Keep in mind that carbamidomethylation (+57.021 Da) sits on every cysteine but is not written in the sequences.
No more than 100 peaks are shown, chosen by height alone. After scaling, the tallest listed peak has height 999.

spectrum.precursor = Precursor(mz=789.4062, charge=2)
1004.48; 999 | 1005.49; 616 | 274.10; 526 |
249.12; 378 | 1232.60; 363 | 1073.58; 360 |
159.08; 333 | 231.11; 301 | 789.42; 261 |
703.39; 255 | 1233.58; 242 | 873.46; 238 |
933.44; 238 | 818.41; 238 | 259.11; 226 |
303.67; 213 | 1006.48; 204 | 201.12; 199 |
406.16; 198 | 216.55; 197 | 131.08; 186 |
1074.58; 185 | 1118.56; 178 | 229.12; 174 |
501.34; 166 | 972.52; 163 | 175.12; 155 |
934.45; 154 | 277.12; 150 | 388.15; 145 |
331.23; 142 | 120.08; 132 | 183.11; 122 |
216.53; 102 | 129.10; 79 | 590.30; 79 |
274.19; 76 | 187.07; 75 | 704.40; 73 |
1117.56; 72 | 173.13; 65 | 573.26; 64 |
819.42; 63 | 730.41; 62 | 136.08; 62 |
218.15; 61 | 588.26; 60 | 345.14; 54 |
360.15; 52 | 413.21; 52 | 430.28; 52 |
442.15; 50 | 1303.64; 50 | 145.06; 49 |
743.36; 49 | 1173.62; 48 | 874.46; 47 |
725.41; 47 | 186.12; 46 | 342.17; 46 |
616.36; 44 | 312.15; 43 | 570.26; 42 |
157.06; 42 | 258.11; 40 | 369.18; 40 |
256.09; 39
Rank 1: EFEVTVE(me)NDGIIAK (high)
Modified residues: methylation on E7 | Theoretical neutral mass: 1576.7985 Da | Precursor mass error: -0.4 ppm | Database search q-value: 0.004 | Measured neutral mass: 1576.798 Da | Order not shown by the fragments: E1-F2, G10-I11, A13-K14
Fragment matches: 120.08 immonium F, 129.10 y1-H2O, 201.12 y2-NH3, 218.15 y2, 249.12 a2, 259.11 b2-H2O, 277.12 b2, 331.23 y3, 388.15 b3-H2O, 406.16 b3, 501.34 y5, 588.26 b5-H2O, 616.36 y6, 730.41 y7, 873.46 y8, 874.46 y8 isotope, 972.52 y9, 1073.58 y10, 1074.58 y10 isotope

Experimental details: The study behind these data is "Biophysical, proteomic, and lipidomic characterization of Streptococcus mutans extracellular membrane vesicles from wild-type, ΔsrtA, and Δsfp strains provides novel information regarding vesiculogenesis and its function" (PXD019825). Sampled organism(s): Streptococcus mutans serotype C. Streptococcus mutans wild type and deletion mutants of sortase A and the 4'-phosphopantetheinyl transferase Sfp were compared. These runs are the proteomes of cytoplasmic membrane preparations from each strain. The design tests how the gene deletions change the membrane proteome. The sample: material: cytoplasmic membrane; medium: Terleckyj defined medium; genotype: wild type. Proteins were subjected to digestion with trypsin. These spectra were measured on Q Exactive HF.